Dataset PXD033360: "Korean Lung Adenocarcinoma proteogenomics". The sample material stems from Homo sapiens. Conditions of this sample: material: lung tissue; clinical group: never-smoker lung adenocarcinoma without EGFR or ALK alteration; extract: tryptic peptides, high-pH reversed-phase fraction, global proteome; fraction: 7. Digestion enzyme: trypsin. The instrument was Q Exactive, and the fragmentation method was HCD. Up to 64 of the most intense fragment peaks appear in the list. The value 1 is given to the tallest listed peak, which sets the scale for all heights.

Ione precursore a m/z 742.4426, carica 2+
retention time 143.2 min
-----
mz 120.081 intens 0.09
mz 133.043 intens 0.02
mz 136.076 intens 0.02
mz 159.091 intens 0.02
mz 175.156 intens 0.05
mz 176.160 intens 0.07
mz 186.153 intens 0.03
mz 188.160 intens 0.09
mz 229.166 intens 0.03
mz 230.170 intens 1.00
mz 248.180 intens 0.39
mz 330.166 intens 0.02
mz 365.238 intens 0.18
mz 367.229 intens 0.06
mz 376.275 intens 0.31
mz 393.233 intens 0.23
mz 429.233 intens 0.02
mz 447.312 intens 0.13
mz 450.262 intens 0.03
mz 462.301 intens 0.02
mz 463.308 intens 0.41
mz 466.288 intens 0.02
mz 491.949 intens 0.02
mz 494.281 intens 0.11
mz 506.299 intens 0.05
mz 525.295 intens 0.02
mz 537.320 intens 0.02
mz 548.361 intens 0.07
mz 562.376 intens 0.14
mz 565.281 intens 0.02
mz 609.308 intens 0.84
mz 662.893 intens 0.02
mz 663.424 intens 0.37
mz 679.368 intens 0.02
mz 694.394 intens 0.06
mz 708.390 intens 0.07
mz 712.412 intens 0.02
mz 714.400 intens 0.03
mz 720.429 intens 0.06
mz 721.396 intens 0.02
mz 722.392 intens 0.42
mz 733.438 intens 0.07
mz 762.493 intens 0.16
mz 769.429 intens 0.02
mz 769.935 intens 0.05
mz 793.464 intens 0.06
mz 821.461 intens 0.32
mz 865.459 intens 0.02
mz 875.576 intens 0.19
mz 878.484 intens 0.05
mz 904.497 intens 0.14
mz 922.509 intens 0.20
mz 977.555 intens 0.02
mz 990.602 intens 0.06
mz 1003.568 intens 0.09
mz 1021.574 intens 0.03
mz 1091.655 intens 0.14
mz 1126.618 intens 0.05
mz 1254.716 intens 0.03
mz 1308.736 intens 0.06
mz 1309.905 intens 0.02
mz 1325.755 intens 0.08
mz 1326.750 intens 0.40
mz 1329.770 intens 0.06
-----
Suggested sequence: [TMT6plex]-YTDLVTVSK[TMT6plex] (very strong)
Modifications: a TMT 6/10/11-plex tag on the N-terminus and a TMT 6/10/11-plex tag on K9
Molecular formula: C62[13C]8H116N12[15N]2O20
Calculated monoisotopic mass: 1482.8699 Da
Precursor mass error: +0.5 ppm
Cleavages seen: 8 of 8
Neutral mass: 1482.871 Da
Order not fixed by the main ion series: none
Assigned peaks:
- y1, 376.275
- y2, 463.308
- y3, 562.376
- y4, 663.424
- y5, 762.493
- y6, 875.576
- y7, 990.602
- y8, 1091.655
- b1, 393.233
- b2, 494.281
- b3, 609.308
- b4, 722.392
- b5, 821.461
- b6, 922.509
- b7, 1021.574
- y8-H2O^2, 537.320
- b6-H2O, 904.497
- b7-H2O, 1003.568
- a1, 365.238
- a2, 466.288
- a4, 694.394
- a5, 793.464
- precursor-H2O^2, 733.438
- int(TDL), 330.166
- int(TDLV), 429.233
- immonium Y, 136.076
- cleaved tag, 230.170